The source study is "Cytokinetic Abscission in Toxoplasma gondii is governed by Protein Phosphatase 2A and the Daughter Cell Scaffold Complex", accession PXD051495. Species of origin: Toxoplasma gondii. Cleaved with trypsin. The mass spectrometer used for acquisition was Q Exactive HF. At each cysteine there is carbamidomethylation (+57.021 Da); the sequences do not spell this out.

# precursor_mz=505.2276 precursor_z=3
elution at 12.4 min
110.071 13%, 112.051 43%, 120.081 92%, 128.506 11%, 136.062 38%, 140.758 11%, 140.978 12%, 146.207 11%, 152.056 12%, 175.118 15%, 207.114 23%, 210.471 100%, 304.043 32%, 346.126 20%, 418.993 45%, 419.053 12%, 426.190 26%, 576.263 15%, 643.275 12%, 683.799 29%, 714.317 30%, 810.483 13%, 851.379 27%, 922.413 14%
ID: FSEEVAHAEDSHR
Reliability: 99%
Modifications: none; Elemental formula: C63H92N20O24; Theoretical neutral mass: 1512.6593 Da; Precursor error: +1.1 ppm; Matched intensity: 46%; Cleavages seen: 6 of 12; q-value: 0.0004; Protein: Uncharacterized protein (TGME49_217680, S8EUV4); Precursor neutral mass: 1512.661 Da; Order taken from the database: S2-V5, E9-H12
Ion assignments: 120.081 immonium F, 714.317 y6, 683.799 y12^2, 851.379 y7, 426.190 y7^2, 207.114 a2, 346.126 int(SEE), 175.118 y1, 922.413 y8, 110.071 immonium H, 643.275 y5